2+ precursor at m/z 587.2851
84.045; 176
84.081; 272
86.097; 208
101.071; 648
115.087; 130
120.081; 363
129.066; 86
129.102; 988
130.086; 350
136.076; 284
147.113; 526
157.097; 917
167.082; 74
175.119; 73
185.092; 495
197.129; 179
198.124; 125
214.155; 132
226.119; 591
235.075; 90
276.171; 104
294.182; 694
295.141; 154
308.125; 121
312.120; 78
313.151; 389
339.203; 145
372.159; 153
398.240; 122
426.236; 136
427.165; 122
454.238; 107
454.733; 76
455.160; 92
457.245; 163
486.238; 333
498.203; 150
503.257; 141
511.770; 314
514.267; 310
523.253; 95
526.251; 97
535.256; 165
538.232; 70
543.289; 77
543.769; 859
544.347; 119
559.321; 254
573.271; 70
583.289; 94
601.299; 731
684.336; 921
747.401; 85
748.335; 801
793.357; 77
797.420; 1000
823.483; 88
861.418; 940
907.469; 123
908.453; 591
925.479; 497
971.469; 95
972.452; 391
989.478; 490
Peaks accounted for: y1 +K (147.113) | y2 +F (294.182) | y3 +Y (457.245) | y4 +G (514.267) | y5 +S (601.299) | y6 +M[+15.9949] (748.335) | y7 +I (861.418) | y8 +Q (989.478) | y9 2+ +P (543.769) | b2 +SP (185.092) | b3 +Q (313.151) | b4 +I (426.236) | b5 +M[+15.9949] (573.271) | y1-H2O (129.102) | y1-NH3 (130.086) | y2-H2O (276.171) | y5-H2O (583.289) | y6-CH4SO (684.336) | y7-CH4SO (797.420) | y8-CH4SO (925.479) | y8-H2O (971.469) | y8-NH3 (972.452) | y8-H2O 2+ (486.238) | y9-CH4SO 2+ (511.770) | y9-NH3 2+ (535.256) | b2-H2O (167.082) | b3-H2O (295.141) | a2 (157.097) | a4 (398.240) | int(PQ-CO) (198.124) | int(PQ) (226.119) | int(M[+15.9949]S) (235.075) | int(SGY) (308.125) | int(PQI) (339.203) | int(M[+15.9949]SGY) (455.160) | immonium Q-NH3 (84.045) | immonium K-NH3 (84.081) | immonium L/I (86.097) | immonium Q (101.071) | immonium F (120.081) | immonium Y (136.076)
Candidate peptides:
1. SPQIM[+15.9949]SGYFK (confidence 99%)
Molecular formula: C53H80N12O16S; Theoretical neutral mass: 1172.5536 Da; Intensity explained: 84%; Bond coverage: 9 of 9; Precursor neutral mass: 1172.556 Da; Residues the ladder does not order: none

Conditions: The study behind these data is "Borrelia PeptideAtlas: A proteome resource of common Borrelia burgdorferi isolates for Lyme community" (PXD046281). Sample: Borreliella burgdorferi. Experimental condition: run type: fraction series; strain: B31-5A4; extract: total proteome, high pH reversed-phase fractionation; fraction: fraction 11.